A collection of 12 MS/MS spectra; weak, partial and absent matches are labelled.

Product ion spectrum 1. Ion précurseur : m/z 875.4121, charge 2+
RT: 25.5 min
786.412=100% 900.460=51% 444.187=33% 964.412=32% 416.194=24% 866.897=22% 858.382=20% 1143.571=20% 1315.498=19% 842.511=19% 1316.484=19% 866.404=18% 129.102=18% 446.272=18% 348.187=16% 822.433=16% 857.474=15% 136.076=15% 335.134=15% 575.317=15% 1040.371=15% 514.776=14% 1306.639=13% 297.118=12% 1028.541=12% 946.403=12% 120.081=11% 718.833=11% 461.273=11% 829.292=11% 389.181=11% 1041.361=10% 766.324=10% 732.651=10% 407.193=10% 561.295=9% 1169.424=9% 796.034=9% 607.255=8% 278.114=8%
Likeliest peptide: [Gln->pyro-Glu]-QQGFYDKNPGADVATR (confident, 99%)
Elemental formula: C76H112N22O26
Monoisotopic mass: 1748.8118 Da
Error: -1.2 ppm
Explained intensity: 62%
Marked peaks: 120.081 imm(F); 136.076 imm(Y); 297.118 b3; 407.193 internal-YDK; 416.194 a4; 444.187 b4; 446.272 y4; 514.776 y10^2+; 561.295 y5; 607.255 b5; 718.833 y13-NH3^2+; 786.412 y8; 866.404 p-H2O^2+; 866.897 p-NH3^2+; 900.460 y9; 946.403 b8-H2O; 964.412 b8; 1028.541 y10; 1143.571 y11; 1306.639 y12

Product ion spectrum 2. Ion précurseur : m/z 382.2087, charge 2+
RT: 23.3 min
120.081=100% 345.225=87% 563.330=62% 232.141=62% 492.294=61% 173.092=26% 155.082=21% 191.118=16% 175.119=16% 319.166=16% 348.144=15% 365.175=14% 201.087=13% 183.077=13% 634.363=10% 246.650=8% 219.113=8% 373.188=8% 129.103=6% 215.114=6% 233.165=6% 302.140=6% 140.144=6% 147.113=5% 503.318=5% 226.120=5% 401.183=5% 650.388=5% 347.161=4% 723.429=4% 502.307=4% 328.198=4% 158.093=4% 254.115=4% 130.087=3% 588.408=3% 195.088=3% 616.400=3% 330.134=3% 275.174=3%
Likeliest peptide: EAAFLGR (confident, 99%)
Elemental formula: C34H54N10O10
Monoisotopic mass: 762.4024 Da
Error: +0.5 ppm
Explained intensity: 77%
Marked peaks: 120.081 imm(F); 158.093 y1-NH3; 173.092 a2; 175.119 y1; 183.077 b2-H2O; 191.118 internal-AF-CO; 201.087 b2; 215.114 y2-NH3; 219.113 internal-AF; 232.141 y2; 246.650 y4^2+; 254.115 b3-H2O; 328.198 y3-NH3; 345.225 y3; 401.183 b4-H2O; 492.294 y4; 563.330 y5; 634.363 y6

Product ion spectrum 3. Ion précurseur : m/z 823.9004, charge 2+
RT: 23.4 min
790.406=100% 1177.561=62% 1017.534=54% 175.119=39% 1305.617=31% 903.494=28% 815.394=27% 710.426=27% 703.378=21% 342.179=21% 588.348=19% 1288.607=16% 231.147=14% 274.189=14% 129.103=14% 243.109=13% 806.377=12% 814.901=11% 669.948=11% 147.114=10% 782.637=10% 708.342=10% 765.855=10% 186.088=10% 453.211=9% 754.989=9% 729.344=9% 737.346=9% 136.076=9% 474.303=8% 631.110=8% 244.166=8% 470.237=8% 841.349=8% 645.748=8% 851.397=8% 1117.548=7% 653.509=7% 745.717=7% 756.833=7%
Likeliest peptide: VGGQQC[Carbamidomethyl]NLSDNSLVR (confident, 99%)
Elemental formula: C65H111N23O25S
Monoisotopic mass: 1645.7842 Da
Error: +1.2 ppm
Explained intensity: 75%
Marked peaks: 129.103 a2; 175.119 y1; 186.088 internal-GQ; 243.109 internal-GGQ; 274.189 y2; 342.179 b4; 453.211 b5-NH3; 470.237 b5; 474.303 y4; 588.348 y5; 703.378 y6; 708.342 y12-H2O^2+; 737.346 y13-NH3^2+; 765.855 y14-NH3^2+; 790.406 y7; 814.901 p-H2O^2+; 815.394 p-NH3^2+; 903.494 y8; 1017.534 y9; 1177.561 y10; 1288.607 y11-NH3; 1305.617 y11

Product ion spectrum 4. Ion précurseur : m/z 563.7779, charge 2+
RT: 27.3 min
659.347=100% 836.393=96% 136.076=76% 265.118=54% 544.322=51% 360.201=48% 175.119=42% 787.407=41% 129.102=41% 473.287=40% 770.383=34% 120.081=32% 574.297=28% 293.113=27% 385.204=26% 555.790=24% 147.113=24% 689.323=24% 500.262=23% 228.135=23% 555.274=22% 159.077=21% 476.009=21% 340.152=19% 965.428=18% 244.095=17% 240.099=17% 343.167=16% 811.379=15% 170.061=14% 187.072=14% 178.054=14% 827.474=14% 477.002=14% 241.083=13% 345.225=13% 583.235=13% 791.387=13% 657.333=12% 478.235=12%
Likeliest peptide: [Gln->pyro-Glu]-QEVQDALNAR (confident, 99%)
Elemental formula: C46H75N15O18
Monoisotopic mass: 1125.5415 Da
Error: -0.2 ppm
Explained intensity: 37%
Marked peaks: 175.119 y1; 241.083 b2; 340.152 b3; 360.201 y3; 385.204 y7-H2O^2+; 473.287 y4; 544.322 y5; 583.235 b5; 659.347 y6; 770.383 y7-NH3; 787.407 y7

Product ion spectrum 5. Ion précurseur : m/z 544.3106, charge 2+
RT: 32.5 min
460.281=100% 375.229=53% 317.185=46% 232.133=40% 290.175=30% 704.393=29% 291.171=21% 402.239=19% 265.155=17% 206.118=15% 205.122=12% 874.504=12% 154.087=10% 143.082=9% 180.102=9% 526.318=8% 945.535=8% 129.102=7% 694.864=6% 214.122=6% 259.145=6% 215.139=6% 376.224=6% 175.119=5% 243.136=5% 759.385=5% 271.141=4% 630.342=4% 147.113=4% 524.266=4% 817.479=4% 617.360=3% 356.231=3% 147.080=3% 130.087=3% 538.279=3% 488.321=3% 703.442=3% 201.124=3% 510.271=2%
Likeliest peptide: AAAGISESLLR (confident, 99%)
Elemental formula: C46H82N14O16
Monoisotopic mass: 1086.6033 Da
Error: +3.1 ppm
Explained intensity: 15%
Marked peaks: 143.082 b2; 175.119 y1; 214.122 b3; 271.141 b4; 488.321 y4; 617.360 y5; 704.393 y6; 817.479 y7; 874.504 y8; 945.535 y9

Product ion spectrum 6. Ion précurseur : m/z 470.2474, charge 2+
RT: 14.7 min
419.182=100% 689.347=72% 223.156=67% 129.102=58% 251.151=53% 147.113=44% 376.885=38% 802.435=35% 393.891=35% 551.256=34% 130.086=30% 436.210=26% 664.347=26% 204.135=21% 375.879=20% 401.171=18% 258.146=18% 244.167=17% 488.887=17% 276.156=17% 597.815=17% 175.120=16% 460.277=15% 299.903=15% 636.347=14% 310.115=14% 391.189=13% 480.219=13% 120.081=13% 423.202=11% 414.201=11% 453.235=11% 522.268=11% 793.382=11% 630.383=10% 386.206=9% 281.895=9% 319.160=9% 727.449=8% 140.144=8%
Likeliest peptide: HIGGDALEK (tentative, 50%); else HLGGDALEK (tentative, 50%)
The I/L forms fit the peaks equally well.
Marked peaks for the leading candidate: 129.102 y1-H2O; 130.086 y1-NH3; 147.113 y1; 223.156 a2; 251.151 b2; 258.146 y2-H2O; 276.156 y2; 460.277 y4; 480.219 b5; 551.256 b6; 636.347 a7; 664.347 b7; 689.347 y7; 793.382 b8; 802.435 y8

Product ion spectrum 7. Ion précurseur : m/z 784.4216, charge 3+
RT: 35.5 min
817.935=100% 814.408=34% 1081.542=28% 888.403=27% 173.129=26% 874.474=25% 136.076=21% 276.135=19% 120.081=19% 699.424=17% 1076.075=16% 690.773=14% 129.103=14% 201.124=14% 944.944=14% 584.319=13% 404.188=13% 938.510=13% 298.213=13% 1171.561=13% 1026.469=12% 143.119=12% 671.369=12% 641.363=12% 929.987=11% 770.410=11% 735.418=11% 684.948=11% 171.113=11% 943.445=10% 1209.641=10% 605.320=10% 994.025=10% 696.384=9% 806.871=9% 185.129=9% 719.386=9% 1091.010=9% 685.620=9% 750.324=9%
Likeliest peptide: SIFQQLPTAGVKPDQLHSQTR (fairly confident, 90%)
Elemental formula: C103H167N31O32
Monoisotopic mass: 2350.2393 Da
Error: +1.5 ppm
Explained intensity: 46%
Marked peaks: 120.081 imm(F); 173.129 a2; 201.124 b2; 276.135 internal-FQ; 605.320 y10^2+; 817.935 y15^2+; 874.474 y16^2+; 929.987 y17-NH3^2+; 938.510 y17^2+; 994.025 y18-NH3^2+; 1076.075 y19^2+; 1081.542 y9; 1209.641 y10

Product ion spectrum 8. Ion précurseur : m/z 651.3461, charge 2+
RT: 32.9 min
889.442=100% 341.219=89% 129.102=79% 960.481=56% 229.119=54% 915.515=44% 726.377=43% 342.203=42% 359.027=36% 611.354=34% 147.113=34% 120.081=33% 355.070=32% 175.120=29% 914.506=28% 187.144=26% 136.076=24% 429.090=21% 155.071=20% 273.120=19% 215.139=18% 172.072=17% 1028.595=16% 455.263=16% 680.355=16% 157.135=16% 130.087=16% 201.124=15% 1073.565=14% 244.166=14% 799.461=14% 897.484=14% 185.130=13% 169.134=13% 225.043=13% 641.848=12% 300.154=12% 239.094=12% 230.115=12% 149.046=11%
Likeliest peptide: LDLAYDGVNPPK (fairly confident, 90%)
Elemental formula: C59H92N14O19
Monoisotopic mass: 1300.6663 Da
Error: +8.7 ppm
Explained intensity: 59%
Marked peaks: 129.102 y1-H2O; 130.087 y1-NH3; 136.076 imm(Y); 147.113 y1; 157.135 internal-LA-CO; 185.130 internal-LA; 201.124 a2; 229.119 b2; 244.166 y2; 300.154 internal-DLA; 341.219 y3; 342.203 b3; 455.263 y4; 611.354 y6; 726.377 y7; 889.442 y8; 960.481 y9; 1073.565 y10

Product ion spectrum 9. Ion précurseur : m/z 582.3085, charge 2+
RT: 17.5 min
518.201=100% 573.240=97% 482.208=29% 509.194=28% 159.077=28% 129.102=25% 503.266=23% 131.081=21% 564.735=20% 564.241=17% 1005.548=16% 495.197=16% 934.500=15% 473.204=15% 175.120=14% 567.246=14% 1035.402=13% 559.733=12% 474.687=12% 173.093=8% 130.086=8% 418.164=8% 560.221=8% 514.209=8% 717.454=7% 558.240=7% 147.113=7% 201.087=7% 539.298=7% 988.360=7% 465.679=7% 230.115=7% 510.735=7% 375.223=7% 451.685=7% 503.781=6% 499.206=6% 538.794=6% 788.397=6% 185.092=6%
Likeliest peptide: SAAGC[Carbamidomethyl]TIKLDK (confident, 99%)
Elemental formula: C48H86N14O17S
Monoisotopic mass: 1162.6016 Da
Error: +0.7 ppm
Explained intensity: 27%
Marked peaks: 129.102 y1-H2O; 130.086 y1-NH3; 131.081 a2; 147.113 y1; 159.077 b2; 230.115 b3; 375.223 y3; 503.266 y9^2+; 538.794 y10^2+; 539.298 y10^2+ M+1; 717.454 y6; 934.500 y8; 1005.548 y9

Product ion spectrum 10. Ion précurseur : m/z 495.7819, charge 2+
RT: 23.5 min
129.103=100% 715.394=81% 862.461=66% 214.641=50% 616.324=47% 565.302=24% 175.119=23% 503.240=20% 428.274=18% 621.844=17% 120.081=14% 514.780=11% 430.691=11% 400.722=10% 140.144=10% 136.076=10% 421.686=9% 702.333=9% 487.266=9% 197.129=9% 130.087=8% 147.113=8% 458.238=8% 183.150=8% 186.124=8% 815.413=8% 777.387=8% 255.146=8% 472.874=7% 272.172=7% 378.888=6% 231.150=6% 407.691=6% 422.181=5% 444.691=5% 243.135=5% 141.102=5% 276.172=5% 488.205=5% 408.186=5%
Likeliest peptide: KFVLAC[Carbamidomethyl]PR (confident, 99%)
Elemental formula: C45H75N13O10S
Monoisotopic mass: 989.5481 Da
Error: +1.2 ppm
Explained intensity: 41%
Marked peaks: 120.081 imm(F); 175.119 y1; 255.146 y2-NH3; 272.172 y2; 276.172 b2; 487.266 p-NH3^2+; 503.240 y4; 616.324 y5; 715.394 y6; 862.461 y7

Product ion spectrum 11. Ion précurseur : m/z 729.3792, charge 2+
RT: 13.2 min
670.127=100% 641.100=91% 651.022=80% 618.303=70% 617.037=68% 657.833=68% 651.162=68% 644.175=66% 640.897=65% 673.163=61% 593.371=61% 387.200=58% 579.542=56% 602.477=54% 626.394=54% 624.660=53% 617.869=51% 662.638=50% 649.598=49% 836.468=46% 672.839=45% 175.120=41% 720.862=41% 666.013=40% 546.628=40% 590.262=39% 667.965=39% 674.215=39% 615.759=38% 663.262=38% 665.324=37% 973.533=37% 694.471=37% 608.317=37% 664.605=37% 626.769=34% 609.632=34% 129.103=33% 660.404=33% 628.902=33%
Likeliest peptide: IENQHYEQIRK (fairly confident, 90%)
Elemental formula: C63H100N20O20
Monoisotopic mass: 1456.7423 Da
Error: +1.1 ppm
Explained intensity: 12%
Marked peaks: 129.103 y1-H2O; 608.317 y9^2+; 672.839 y10^2+; 720.862 p-NH3^2+; 836.468 y6; 973.533 y7

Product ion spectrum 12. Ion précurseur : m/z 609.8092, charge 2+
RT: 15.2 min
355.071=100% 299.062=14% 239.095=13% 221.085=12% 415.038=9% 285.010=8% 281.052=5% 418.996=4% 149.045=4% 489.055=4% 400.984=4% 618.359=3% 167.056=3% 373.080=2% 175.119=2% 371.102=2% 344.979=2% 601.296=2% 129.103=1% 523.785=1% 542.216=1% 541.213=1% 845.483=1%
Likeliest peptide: GDSNNLTDKVR (fairly confident, 90%)
Elemental formula: C48H83N17O20
Monoisotopic mass: 1217.6000 Da
Error: +3.1 ppm
Explained intensity: 5%
Marked peaks: 175.119 y1; 523.785 y9^2+; 601.296 p-NH3^2+; 618.359 y5; 845.483 y7

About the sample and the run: Proteolysis: trypsin. Acquired on LTQ Orbitrap Elite with HCD.